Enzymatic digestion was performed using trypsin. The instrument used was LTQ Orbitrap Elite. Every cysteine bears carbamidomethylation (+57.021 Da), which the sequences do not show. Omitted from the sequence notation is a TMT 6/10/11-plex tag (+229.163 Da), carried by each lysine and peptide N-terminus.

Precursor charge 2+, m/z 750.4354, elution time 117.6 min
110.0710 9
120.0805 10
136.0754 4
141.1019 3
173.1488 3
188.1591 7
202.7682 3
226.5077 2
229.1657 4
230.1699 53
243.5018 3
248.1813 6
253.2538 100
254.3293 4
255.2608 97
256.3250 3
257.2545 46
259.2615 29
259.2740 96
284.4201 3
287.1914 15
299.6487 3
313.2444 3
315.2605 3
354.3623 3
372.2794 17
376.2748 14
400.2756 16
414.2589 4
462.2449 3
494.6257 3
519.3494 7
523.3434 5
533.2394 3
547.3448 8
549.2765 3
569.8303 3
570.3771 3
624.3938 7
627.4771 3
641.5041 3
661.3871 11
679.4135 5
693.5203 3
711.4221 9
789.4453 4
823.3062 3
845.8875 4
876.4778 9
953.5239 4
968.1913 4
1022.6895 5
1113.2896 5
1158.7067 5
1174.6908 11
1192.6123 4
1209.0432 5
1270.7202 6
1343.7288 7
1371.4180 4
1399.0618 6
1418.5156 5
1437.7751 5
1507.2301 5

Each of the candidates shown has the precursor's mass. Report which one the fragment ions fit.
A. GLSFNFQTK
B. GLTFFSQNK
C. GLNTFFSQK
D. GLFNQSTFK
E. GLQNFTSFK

GLFNQSTFK, candidate D. b and y ions matched: 3 for A, 3 for B, 3 for C, 11 for D and 6 for E.

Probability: 0.99
Ion assignments:
376.2748,y1
523.3434,y2
624.3938,y3
711.4221,y4
953.5239,y6
287.1914,b1
400.2756,b2
547.3448,b3
661.3871,b4
789.4453,b5
876.4778,b6
372.2794,a2
519.3494,a3
120.0805,imm F
230.1699,cleaved tag